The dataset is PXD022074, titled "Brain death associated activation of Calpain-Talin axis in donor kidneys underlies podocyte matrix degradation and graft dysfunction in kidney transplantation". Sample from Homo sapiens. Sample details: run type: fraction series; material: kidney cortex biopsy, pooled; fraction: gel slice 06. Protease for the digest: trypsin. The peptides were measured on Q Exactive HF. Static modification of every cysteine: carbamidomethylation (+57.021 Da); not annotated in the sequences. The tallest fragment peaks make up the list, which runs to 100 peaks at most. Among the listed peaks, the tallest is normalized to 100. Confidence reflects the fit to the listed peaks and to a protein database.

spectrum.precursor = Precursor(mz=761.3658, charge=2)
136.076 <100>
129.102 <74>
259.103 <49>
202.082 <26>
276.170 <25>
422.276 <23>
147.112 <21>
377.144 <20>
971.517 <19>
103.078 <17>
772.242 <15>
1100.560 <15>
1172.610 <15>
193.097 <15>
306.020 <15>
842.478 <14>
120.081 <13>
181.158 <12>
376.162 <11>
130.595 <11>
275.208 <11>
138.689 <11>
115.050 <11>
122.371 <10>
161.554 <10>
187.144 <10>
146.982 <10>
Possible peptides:
* SNGYEEAYSVFKK | 0.99
Molecular formula: C69H100N16O23
Intensity explained: 67%
Backbone bonds with an ion: 8 of 12
Protein match: Platelet-activating factor acetylhydrolase IB subunit beta (PAFAH1B1, P43034)
Observed mass: 1520.717 Da
Order not shown by the fragments: S1-N2, A7-V10
Fragment assignments: 147.112 = y1, 275.208 = y2, 422.276 = y3, 842.478 = y7, 971.517 = y8, 1100.560 = y9, 202.082 = b2, 259.103 = b3, 129.102 = y1-H2O, 276.170 = internal FK, 120.081 = imm. F, 136.076 = imm. Y